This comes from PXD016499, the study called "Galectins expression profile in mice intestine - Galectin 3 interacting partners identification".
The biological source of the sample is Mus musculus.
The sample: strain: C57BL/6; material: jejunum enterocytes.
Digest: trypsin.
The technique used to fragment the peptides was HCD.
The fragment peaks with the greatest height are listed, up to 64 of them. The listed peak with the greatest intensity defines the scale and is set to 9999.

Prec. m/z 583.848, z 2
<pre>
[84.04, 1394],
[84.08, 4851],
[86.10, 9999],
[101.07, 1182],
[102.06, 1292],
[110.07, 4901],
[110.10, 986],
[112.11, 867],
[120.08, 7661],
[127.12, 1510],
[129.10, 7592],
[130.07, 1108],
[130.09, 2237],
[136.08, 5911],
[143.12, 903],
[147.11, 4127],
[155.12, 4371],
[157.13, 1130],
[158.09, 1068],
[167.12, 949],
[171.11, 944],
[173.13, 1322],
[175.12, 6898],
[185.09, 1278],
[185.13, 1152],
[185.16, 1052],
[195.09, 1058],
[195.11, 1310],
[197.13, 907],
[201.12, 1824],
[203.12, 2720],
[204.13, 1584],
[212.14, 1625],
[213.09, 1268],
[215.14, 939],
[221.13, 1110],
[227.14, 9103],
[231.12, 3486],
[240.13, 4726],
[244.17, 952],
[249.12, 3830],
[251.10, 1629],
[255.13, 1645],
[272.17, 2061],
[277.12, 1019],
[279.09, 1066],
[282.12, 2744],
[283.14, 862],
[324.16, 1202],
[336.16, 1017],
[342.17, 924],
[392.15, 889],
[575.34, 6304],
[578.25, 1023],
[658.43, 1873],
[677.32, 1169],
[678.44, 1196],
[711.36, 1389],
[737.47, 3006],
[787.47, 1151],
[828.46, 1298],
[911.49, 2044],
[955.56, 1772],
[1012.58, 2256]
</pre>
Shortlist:
#1 (+26)-KGPAEGVLTLR (0.75)
#2 something else (0.25)
Observed mass: 1165.681 Da
Marked peaks:
- y1, 175.12
- y6, 658.43
- y7, 787.47
- y9, 955.56
- y10, 1012.58
- b1, 155.12
- b2, 212.14
- y1-NH3, 158.09
- b2-NH3, 195.11
- a1, 127.12
- precursor-NH3^2, 575.34
- imm(E-H2O), 84.04
- imm(K-NH3), 84.08
- imm(L/I), 86.10
- imm(E), 102.06